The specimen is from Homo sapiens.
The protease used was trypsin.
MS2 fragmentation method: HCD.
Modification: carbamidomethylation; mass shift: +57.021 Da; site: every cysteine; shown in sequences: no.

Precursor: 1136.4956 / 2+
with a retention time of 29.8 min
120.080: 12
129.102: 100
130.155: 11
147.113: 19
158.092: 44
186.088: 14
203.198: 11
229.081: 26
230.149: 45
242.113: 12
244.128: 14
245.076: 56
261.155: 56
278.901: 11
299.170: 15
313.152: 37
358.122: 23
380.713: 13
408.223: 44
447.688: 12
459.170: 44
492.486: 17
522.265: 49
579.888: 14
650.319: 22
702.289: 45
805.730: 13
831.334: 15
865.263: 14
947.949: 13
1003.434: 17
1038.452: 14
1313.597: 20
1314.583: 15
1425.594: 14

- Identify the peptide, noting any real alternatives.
  [Acetyl]-ADETKDEQFEQCVQNFNK
Reliability: 0.99
Also possible: n/a

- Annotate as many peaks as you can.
  147.11 -> y1, 261.16 -> y2, 408.22 -> y3, 522.27 -> y4, 650.32 -> y5, 1313.60 -> y10, 229.08 -> b2, 358.12 -> b3, 459.17 -> b4, 702.29 -> b6, 831.33 -> b7, 129.10 -> y1-H2O, 244.13 -> y2-NH3, 230.15 -> internal TK, 245.08 -> internal DE, 120.08 -> immonium F